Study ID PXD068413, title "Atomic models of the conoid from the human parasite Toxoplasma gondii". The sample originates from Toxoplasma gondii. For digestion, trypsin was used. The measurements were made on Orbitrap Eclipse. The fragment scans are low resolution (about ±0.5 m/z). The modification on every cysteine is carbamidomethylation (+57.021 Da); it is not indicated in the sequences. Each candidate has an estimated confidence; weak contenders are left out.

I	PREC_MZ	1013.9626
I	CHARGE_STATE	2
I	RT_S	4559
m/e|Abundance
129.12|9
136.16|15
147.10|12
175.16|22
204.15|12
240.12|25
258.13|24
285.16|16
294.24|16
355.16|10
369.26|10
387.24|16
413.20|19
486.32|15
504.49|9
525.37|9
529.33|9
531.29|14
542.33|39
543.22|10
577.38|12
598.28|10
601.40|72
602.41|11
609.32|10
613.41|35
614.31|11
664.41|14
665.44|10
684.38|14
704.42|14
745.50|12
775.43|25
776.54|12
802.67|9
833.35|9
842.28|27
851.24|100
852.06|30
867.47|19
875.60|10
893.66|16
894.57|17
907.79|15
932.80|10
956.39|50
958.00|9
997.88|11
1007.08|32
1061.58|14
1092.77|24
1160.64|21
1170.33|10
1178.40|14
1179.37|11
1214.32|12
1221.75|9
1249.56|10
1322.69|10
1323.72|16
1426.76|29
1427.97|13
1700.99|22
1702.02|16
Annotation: 147.10 [y1+]; 294.24 [y2+]; 704.42 [y5+]; 867.47 [y6+]; 1426.76 [y11+]; 486.32 [b4+]; 601.40 [b5+]; 1061.58 [b9+]; 531.29 [b9++]; 1160.64 [b10+]; 1323.72 [b11+]; 129.12 [y1-H2O+]; 136.16 [immonium Y]; 602.41 [b5+ isotope]
Rank 1: LRTDDPAYEVYCSYFK, 99%
Intensity explained: 24%; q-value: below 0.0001; Taxon: Toxoplasma gondii; Neutral mass: 2025.911 Da